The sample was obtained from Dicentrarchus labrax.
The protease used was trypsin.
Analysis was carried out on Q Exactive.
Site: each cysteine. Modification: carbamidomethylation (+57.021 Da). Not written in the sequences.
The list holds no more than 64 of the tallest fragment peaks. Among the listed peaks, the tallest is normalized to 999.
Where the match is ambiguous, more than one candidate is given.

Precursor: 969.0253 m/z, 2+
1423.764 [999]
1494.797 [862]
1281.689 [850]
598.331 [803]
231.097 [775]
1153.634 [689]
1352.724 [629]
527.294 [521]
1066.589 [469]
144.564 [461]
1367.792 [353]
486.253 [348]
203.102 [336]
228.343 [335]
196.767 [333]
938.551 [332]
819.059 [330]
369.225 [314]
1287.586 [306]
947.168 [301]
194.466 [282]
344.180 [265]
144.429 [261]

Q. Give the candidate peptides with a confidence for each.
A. TELVAAAQSQQLVATGPPR 0.99

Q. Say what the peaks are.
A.
1423.764 → y14
1494.797 → y15
1281.689 → y12
598.331 → y6
231.097 → b2
1153.634 → y11
1352.724 → y13
527.294 → y5
1066.589 → y10
203.102 → a2
938.551 → y9
369.225 → y3
344.180 → b3

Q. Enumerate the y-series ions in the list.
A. y3, y5, y6, y9, y10, y11, y12, y13, y14 and y15.

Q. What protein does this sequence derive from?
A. U5 small nuclear ribonucleoprotein 40 kDa protein (snrnp40, A0A8C4EI41), residues 23 to 41.